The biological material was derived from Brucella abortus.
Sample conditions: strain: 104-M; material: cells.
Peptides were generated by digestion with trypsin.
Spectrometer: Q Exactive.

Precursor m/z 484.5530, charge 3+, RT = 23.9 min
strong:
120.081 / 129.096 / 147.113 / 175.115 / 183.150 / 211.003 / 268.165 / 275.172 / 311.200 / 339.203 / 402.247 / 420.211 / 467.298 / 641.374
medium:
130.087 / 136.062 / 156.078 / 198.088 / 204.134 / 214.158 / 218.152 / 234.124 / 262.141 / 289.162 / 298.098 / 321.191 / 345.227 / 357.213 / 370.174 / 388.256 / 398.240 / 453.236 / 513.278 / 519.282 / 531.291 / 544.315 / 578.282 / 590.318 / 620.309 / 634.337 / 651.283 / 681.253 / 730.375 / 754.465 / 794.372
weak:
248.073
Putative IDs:
#1 NFC[Carbamidomethyl]HVGM[Oxidation]AVGTDK (almost certain)
Elemental formula: C60H94N18O20S2; Monoisotopic mass: 1450.6333 Da; Matched intensity: 20%; Organism: Brucella abortus
Fragment assignments: imm F (120.081), y1-17 (130.087), y1 (147.113), a2 (234.124), y2 (262.141), y4 (420.211), y5 (519.282), y6 (590.318), y8-64 (730.375), y8 (794.372)